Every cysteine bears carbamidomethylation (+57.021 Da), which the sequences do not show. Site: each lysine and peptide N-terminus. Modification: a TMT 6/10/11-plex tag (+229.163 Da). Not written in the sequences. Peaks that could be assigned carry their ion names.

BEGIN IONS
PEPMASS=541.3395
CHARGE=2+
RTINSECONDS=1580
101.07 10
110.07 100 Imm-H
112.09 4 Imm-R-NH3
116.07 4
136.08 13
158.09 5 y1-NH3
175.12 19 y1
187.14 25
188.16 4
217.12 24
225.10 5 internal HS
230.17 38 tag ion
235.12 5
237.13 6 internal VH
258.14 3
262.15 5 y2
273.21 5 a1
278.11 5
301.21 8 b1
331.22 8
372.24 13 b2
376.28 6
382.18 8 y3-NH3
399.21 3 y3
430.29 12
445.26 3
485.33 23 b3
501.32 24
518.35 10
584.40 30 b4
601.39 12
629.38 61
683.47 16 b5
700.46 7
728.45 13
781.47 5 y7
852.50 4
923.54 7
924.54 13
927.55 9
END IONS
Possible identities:
1. AAIVVHSR (prob. 0.99)
Precursor mass error: +3.5 ppm
Explained intensity: 51%
Backbone bonds with an ion: 7 of 7
Measured neutral mass: 1080.664 Da
Residues whose order the peaks leave open: none

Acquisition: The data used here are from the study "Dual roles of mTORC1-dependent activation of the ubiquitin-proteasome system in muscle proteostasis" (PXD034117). This sample is of Mus musculus origin. The sample: material: skeletal muscle. Proteins were cut into peptides with trypsin. Which instrument? Q Exactive HF.